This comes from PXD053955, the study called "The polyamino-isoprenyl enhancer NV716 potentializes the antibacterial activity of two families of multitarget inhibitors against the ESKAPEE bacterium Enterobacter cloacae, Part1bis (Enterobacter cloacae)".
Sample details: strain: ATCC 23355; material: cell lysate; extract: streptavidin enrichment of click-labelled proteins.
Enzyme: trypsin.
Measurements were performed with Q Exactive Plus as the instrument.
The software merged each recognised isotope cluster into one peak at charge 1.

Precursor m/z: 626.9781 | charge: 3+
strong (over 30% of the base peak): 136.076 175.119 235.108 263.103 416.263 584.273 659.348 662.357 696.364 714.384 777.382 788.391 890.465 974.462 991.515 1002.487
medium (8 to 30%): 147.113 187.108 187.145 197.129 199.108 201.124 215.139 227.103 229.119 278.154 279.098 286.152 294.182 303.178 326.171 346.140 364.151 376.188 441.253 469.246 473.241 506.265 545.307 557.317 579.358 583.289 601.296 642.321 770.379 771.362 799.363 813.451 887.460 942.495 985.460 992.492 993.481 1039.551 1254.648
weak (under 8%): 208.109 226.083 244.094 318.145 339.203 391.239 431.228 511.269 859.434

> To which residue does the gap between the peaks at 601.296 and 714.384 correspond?
A difference of 113.088 is observed; it matches leucine or isoleucine (L/I), residue mass 113.084.

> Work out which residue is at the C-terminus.
Arginine, written R.

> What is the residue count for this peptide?
15 amino acid residues.

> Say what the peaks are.
136.076 is imm(Y); 175.119 is y1; 201.124 is internal-DL-CO; 208.109 is b2-H2O; 226.083 is internal-EN-H2O; 229.119 is internal-DL; 235.108 is internal-FD-CO; 244.094 is internal-EN; 263.103 is internal-FD; 279.098 is internal-YD; 286.152 is y2-NH3; 303.178 is y2; 339.203 is b3; 376.188 is internal-IFD; 416.263 is y3; 469.246 is b4-NH3; 473.241 is internal-PIFD; 545.307 is y4; 584.273 is b5-NH3; 601.296 is b5; 642.321 is y5-NH3; 659.348 is y5; 714.384 is b6; 770.379 is y6-H2O; 771.362 is y6-NH3; 788.391 is y6; 859.434 is b7-H2O; 887.460 is y7; 974.462 is b8-H2O; 985.460 is y8-NH3; 1002.487 is y8

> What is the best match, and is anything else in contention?
QPIFDLYDVENEIQR
Match confidence: near certain, 99%
Close rivals: -

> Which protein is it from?
Ribonuclease G (rnG, A0A6S5JRH5), residues 264 to 278 (not unique: other genes encoding it, 5).

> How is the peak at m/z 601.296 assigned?
The signal at m/z 601.296 corresponds to b5, namely the first 5 residues (QPIFD), charge 1+.